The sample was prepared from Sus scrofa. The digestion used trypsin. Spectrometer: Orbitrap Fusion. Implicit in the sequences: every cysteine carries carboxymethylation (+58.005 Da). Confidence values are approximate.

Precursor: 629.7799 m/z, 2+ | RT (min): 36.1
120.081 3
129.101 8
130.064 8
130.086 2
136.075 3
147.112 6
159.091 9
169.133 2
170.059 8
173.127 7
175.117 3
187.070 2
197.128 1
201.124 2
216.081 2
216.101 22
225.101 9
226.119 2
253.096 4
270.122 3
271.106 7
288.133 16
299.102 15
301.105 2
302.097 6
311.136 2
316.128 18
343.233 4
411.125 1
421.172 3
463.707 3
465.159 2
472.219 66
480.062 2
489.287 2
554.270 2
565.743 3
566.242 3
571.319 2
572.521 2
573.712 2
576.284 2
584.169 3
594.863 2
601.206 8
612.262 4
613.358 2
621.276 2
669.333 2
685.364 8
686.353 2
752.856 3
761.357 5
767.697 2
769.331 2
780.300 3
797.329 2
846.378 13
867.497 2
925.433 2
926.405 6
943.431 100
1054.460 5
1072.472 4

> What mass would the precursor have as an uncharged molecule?
1257.545 Da = 2 × (m/z − 1.00728).

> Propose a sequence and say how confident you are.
{"WEPCNNNPVK": "secure"}

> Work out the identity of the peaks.
129.101 y1-H2O
130.086 y1-NH3
147.112 y1
159.091 imm W
169.133 internal PV-CO
197.128 internal PV
288.133 a2
316.128 b2
343.233 y3
463.707 y8-NH3 2+
472.219 y8 2+
571.319 y5
601.206 internal PCNNN
685.364 y6
846.378 y7
926.405 y8-NH3
943.431 y8
1054.460 y9-H2O
1072.472 y9

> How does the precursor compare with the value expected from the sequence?
The calculated m/z comes out at 629.7797, for an error of +0.3 ppm.